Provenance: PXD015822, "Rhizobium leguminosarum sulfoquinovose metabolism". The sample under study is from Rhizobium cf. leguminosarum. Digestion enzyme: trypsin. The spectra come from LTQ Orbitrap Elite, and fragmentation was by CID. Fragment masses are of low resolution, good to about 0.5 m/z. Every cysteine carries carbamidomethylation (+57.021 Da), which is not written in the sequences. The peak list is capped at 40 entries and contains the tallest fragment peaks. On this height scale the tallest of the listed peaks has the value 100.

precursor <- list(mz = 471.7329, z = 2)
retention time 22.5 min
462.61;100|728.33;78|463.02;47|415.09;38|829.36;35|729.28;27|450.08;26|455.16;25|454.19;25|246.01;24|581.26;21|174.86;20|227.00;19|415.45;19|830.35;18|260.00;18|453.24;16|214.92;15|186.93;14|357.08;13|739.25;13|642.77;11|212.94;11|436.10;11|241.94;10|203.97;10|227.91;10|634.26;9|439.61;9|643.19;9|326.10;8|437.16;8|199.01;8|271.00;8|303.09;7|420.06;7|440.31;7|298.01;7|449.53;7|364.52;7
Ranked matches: {"ITM[Oxidation]DYVGK": "98%"}
Modified residues: oxidation on M3
Chemical formula: C41H67N9O14S
Calculated monoisotopic mass: 941.4528 Da
Error: -1.7 ppm
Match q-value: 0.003
Ion assignments: 203.97 (y2), 303.09 (y3), 364.52 (y6 2+), 415.09 (y7 2+), 462.61 (p-H2O 2+), 581.26 (y5), 728.33 (y6), 729.28 (y6 isotope), 739.25 (b6), 829.36 (y7), 830.35 (y7 isotope)